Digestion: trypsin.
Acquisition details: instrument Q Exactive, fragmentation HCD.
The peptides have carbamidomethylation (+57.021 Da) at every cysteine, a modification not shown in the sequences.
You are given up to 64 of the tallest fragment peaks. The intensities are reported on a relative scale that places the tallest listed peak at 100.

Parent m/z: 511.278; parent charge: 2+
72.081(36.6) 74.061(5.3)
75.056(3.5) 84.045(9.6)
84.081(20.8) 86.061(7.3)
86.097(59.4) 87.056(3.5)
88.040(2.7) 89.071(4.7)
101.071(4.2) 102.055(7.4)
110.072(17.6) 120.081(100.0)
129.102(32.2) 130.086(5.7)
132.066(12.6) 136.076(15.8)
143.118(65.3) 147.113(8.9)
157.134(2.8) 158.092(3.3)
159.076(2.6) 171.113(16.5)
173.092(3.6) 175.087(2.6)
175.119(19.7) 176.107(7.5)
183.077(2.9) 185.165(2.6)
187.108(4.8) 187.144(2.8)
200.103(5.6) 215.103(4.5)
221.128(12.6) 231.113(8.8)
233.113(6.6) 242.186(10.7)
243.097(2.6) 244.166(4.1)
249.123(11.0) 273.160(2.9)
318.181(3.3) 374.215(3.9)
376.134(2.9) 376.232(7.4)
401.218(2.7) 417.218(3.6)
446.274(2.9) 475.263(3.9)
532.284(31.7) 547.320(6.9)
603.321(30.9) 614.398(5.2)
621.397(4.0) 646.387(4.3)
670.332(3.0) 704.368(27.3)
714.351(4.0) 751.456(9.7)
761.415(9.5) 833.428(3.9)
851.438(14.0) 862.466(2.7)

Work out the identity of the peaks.
74.061: immonium T | 84.045: immonium Q-NH3 | 86.097: immonium L/I | 101.071: immonium Q | 120.081: immonium F | 143.118: a2 | 158.092: y1-NH3 | 159.076: int GT | 171.113: b2 | 173.092: int TA | 175.119: y1 | 200.103: int AQ | 221.128: int FT-CO | 231.113: int FT-H2O | 249.123: int FT | 318.181: b3 | 374.215: y3 | 401.218: b4-H2O | 417.218: y8-H2O(2+) | 475.263: y4 | 532.284: y5 | 603.321: y6 | 704.368: y7 | 833.428: y8-H2O | 851.438: y8

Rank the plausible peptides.
1. GIFTAGTAQR (0.99)

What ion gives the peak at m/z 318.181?
The peak at m/z 318.181 is assigned to b3, which represents the first 3 residues (GIF), charge 1+.

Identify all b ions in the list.
b2 and b3.

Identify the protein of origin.
Thioredoxin reductase (SAMN05660923_02218, A0A1H3BAY8, Tepidimicrobium xylanilyticum), residues 134 to 143 (other genes whose proteins hold it: 1).

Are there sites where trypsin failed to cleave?
Count: 0.